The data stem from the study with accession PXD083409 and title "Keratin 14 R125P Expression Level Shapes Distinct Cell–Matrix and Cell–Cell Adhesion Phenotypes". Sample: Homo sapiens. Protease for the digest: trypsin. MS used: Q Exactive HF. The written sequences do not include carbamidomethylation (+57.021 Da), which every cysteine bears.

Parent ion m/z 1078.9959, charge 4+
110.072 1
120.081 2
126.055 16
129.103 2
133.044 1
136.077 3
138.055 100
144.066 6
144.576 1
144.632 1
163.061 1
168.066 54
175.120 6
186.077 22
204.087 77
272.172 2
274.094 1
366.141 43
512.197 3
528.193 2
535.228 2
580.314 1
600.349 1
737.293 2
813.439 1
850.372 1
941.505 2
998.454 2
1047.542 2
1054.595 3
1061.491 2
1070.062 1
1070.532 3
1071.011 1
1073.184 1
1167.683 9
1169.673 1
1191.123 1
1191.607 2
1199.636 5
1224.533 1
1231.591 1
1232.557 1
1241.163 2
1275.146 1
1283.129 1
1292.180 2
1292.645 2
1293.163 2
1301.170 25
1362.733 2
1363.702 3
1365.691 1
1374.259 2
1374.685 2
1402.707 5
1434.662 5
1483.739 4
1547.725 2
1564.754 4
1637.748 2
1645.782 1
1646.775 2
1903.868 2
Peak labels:
oxonium HexNAc fragment 138.055
oxonium HexNAc fragment 144.066
oxonium HexNAc-2H2O 168.066
y1 175.120
oxonium HexNAc-H2O 186.077
oxonium HexNAc 204.087
oxonium HexHexNAc 366.141
oxonium HexHexNAcFuc 512.197
oxonium Hex2HexNAc 528.193
y4 535.228
y6 737.293
b7 813.439
y7 850.372
b8 941.505
b9 1054.595
y19-NH3++ 1070.532
b10 1167.683
Y0++ 1199.636
y11 1231.591
Y1++ 1301.170
Y2++ 1402.707
Y3++ 1483.739
Y4++ 1564.754
Y5++ 1645.782
Putative IDs:
* KIESINQQLLPLGNISDNMDR with an N-glycan of about 1915 Da, composition not settled | very likely, 90%